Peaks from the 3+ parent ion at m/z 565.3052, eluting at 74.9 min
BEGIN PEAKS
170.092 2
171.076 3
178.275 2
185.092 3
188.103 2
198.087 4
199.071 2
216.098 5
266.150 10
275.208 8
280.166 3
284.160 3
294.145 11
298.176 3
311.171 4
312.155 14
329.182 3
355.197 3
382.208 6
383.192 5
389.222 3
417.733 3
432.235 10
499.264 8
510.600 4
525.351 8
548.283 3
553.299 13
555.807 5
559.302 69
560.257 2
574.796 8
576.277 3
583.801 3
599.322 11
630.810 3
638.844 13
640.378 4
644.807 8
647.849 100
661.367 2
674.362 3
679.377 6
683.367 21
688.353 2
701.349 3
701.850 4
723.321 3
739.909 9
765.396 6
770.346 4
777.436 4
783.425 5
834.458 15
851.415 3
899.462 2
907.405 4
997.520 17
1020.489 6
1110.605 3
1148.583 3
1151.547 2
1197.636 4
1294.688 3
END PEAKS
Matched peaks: 275.208 -> y2 +KK | 525.351 -> y4 +HI | 640.378 -> y5 +D | 777.436 -> y6 +H | 389.222 -> y6++ | 834.458 -> y7 +G | 417.733 -> y7++ | 997.520 -> y8 +Y | 499.264 -> y8++ | 1110.605 -> y9 +I | 555.807 -> y9++ | 1197.636 -> y10 +S | 599.322 -> y10++ | 1294.688 -> y11 +P | 647.849 -> y11++ | 683.367 -> y12++ +A | 739.909 -> y13++ +L | 783.425 -> y14++ +S | 216.098 -> b2 +QS | 329.182 -> b3 +L | 638.844 -> y11-H2O++ | 674.362 -> y12-H2O++ | 198.087 -> b2-H2O | 199.071 -> b2-NH3 | 311.171 -> b3-H2O | 312.155 -> b3-NH3 | 382.208 -> b4-H2O | 383.192 -> b4-NH3 | 679.377 -> b7-H2O | 899.462 -> b9-H2O | 1151.547 -> b11-H2O | 576.277 -> b11-H2O++ | 644.807 -> b12-H2O++ | 701.349 -> b13-H2O++ | 765.396 -> b14-H2O++ | 188.103 -> a2 | 559.302 -> prec-H2O+++ | 185.092 -> internal PS | 280.166 -> internal PSI-H2O | 298.176 -> internal PSI | 701.850 -> b13-H2O++ iso1
Best candidate: QSLAPSIYGHDHIKK
Confidence: 99%
Alternative assignments: n/a
Precursor error: -0.6 ppm | Intensity explained: 79% | From protein: DNA replication licensing factor MCM3 (MCM3, P24279) | Residues: 365-379 | Species: Saccharomyces cerevisiae | Neutral mass: 1692.894 Da | Residues whose order the peaks leave open: H12-I13

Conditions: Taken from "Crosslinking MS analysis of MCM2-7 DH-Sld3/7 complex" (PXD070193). The sample comes from Saccharomyces cerevisiae. Experimental condition: run type: fraction series; material: purified MCM2-7 double hexamer-Sld3/Sld7 protein complex; treatment: BS3 crosslinking; dose: 5 mM BS3; extract: tryptic peptides, size exclusion enriched crosslinked peptides; fraction: SEC fraction 8. Cleavage enzyme: trypsin. Recorded on Orbitrap Fusion Lumos.